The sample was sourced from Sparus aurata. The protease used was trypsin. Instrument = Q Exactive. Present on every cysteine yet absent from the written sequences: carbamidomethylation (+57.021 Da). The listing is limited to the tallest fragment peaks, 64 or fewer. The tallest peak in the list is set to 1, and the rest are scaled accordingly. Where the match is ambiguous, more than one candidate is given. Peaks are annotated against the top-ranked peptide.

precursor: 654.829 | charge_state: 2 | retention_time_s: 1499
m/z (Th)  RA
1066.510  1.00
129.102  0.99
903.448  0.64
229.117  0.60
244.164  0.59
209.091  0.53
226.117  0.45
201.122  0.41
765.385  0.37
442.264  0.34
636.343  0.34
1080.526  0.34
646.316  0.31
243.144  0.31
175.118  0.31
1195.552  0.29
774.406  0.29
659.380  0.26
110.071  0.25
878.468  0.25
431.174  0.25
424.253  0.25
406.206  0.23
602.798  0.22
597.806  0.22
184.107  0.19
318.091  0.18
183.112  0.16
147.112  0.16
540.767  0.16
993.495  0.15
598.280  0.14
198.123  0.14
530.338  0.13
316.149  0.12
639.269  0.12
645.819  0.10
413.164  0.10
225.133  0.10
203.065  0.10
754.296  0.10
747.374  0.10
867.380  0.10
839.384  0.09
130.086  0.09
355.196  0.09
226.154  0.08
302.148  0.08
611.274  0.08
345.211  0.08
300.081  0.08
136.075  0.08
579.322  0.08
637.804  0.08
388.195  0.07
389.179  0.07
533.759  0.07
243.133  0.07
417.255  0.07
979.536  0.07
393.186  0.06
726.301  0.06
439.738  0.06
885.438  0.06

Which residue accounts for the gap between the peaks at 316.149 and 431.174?
A difference of 115.025 is observed; it matches aspartate (D), residue mass 115.027.

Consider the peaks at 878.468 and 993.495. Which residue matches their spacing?
That is a gap of 115.027, so it matches aspartate (D) (residue mass 115.027).

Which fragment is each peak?
y1 (147.112), y2 (244.164), y3 (345.211), y4 (442.264), y5 (579.322), y6 (636.343), y7 (765.385), y8 (878.468), y8²⁺ (439.738), y9 (993.495), y10 (1080.526), y10²⁺ (540.767), y11 (1195.552), y11²⁺ (598.280), b2 (229.117), b3 (316.149), b4 (431.174), b8 (867.380), y1-H2O (129.102), y1-NH3 (130.086), y2-H2O (226.154), y4-H2O (424.253), y7-H2O (747.374), b4-H2O (413.164), a2 (201.122), a8 (839.384), precursor-H2O²⁺ (645.819), int. DS (203.065), int. LE (243.133), int. DSD-H2O (300.081), int. DSD (318.091), int. GHPT (393.186), Imm-H (110.071)

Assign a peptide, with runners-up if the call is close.
1) IDSDLEGHPTPK (90%)

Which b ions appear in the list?
b2, b3, b4 and b8.

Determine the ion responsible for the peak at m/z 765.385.
Peak at m/z 765.385, assigned y7: the last 7 residues (EGHPTPK), charge 1+.

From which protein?
Transketolase (TKTL2, A0A671USA3), residues 108 to 119.